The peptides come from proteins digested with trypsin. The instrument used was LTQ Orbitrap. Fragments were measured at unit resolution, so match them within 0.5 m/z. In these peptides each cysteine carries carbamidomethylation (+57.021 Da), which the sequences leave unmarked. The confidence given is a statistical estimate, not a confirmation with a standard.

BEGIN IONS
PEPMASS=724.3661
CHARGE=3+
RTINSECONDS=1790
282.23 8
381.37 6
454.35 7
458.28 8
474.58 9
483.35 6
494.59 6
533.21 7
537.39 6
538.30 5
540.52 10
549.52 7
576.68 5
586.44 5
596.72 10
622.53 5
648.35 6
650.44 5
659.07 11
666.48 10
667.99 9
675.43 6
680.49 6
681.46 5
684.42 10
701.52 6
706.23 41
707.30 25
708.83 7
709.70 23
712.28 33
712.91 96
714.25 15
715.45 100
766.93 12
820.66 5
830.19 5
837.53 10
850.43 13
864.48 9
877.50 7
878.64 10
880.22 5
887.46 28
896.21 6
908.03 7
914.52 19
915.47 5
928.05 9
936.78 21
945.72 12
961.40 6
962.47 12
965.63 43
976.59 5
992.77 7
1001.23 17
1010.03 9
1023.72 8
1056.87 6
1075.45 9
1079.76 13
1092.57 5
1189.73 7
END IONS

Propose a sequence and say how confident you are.
QLDDK(+6.02)DEEINQQSQLVEK(+6.02)
Assignment confidence: 99%

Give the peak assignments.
[(965.63, "y8+"), (936.78, "b16-H2O++"), (1001.23, "b17-H2O++"), (1079.76, "y9+"), (850.43, "b7+"), (962.47, "b8-NH3+"), (945.72, "b16++"), (659.07, "b11-H2O++"), (596.72, "y10++"), (540.52, "y9++"), (837.53, "y7+"), (1010.03, "b17++"), (667.99, "b11++"), (282.23, "y2+"), (454.35, "b4-H2O+"), (908.03, "y15++"), (896.21, "b15++"), (381.37, "y3+"), (483.35, "y8++"), (622.53, "y5+"), (1092.57, "b9+")]

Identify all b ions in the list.
b7, b9, b11, b15, b16 and b17.

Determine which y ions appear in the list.
y2, y3, y5, y7, y8, y9, y10 and y15.